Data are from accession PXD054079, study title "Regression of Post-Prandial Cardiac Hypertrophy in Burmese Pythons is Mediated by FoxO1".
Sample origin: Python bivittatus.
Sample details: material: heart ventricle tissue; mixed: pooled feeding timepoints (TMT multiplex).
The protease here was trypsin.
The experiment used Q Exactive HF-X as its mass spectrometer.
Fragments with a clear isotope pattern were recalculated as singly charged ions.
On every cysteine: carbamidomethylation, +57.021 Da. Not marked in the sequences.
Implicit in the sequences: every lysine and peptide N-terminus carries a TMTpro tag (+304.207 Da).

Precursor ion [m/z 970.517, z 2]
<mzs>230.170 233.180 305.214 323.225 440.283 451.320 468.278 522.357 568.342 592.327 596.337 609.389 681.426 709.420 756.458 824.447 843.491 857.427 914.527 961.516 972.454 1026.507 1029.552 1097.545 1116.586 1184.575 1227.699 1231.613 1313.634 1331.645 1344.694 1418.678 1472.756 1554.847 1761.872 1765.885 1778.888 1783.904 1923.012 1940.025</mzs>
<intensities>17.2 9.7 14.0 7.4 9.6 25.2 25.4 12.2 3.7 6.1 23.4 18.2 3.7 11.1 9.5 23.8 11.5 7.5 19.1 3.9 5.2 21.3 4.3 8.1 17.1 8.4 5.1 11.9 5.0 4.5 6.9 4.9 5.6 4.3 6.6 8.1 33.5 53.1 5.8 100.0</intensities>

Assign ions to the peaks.
305.214 -> intact tag; 440.283 -> a1; 451.320 -> y1; 468.278 -> b1; 522.357 -> y2; 568.342 -> a2; 596.337 -> b2; 609.389 -> y3; 681.426 -> a3; 709.420 -> b3; 756.458 -> y4; 824.447 -> b4; 843.491 -> y5; 914.527 -> y6; 961.516 -> precursor-H2O 2+; 1026.507 -> b6; 1029.552 -> y7; 1097.545 -> b7; 1116.586 -> y8; 1184.575 -> b8; 1231.613 -> y9; 1313.634 -> b9-H2O; 1331.645 -> b9; 1344.694 -> y10; 1418.678 -> b10; 1472.756 -> y11; 1940.025 -> precursor

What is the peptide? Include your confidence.
YQIDSDASFSAK - almost certain, 99%

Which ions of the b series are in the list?
b1, b2, b3, b4, b6, b7, b8, b9 and b10.

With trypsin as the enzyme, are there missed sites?
No.

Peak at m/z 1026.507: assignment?
The peak at m/z 1026.507 belongs to b6, i.e. the first 6 residues (YQIDSD), charge 1+.

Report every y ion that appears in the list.
y1, y2, y3, y4, y5, y6, y7, y8, y9, y10 and y11.